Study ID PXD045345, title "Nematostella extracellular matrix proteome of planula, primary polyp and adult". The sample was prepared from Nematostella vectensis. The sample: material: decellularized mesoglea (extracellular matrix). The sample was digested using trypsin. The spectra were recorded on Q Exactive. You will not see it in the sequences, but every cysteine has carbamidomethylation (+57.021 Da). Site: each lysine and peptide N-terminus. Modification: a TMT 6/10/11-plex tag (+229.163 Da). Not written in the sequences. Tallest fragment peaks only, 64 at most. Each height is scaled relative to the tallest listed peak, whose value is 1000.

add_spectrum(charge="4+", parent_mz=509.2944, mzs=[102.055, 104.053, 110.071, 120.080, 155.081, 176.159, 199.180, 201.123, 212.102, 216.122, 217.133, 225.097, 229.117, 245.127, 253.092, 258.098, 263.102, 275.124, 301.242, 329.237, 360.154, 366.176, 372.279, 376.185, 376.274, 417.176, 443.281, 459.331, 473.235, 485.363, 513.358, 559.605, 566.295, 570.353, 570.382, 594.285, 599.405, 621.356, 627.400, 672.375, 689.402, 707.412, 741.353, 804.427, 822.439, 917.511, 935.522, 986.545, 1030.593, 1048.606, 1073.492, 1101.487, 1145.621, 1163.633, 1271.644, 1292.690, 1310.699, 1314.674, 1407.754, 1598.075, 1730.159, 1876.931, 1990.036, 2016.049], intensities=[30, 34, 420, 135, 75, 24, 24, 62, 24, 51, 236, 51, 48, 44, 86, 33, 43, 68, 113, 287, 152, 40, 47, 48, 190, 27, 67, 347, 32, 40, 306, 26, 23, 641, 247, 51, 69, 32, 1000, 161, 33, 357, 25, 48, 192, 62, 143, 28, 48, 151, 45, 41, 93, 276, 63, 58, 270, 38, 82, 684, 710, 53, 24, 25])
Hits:
* VALGGPFDLIDHHGK	very high, 99%
Modified residues: only the fixed ones; Molecular formula: C88[13C]8H150N22[15N]2O24; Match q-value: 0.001; From protein: Uncharacterized protein (NEMVEDRAFT_v1g79458, A7REY8); Protein positions: 44-58; Taxon: Nematostella vectensis; Measured neutral mass: 2033.148 Da; Order taken from the database: A2-L3, H13-G14
Identified fragments: 376.274 is y_1 | 570.353 is y_3 | 707.412 is y_4 | 822.439 is y_5 | 935.522 is y_6 | 1048.606 is y_7 | 1163.633 is y_8 | 1310.699 is y_9 | 1407.754 is y_10 | 329.237 is b_1 | 513.358 is b_3 | 570.382 is b_4 | 627.400 is b_5 | 986.545 is b_8 | 689.402 is y_4-H2O | 804.427 is y_5-H2O | 917.511 is y_6-H2O | 1030.593 is y_7-H2O | 1145.621 is y_8-H2O | 1292.690 is y_9-H2O | 301.242 is a_1 | 372.279 is a_2 | 485.363 is a_3 | 599.405 is a_5 | 155.081 is internal-GP | 201.123 is internal-DL-CO | 212.102 is internal-GGP | 217.133 is internal-PF-CO | 225.097 is internal-DH-CO | 229.117 is internal-DL | 245.127 is internal-PF | 253.092 is internal-DH | 263.102 is internal-FD | 275.124 is internal-HH | 360.154 is internal-PFD | 366.176 is internal-IDH | 376.185 is internal-FDL | 417.176 is internal-GPFD | 473.235 is internal-PFDL | 110.071 is Imm-H | 120.080 is Imm-F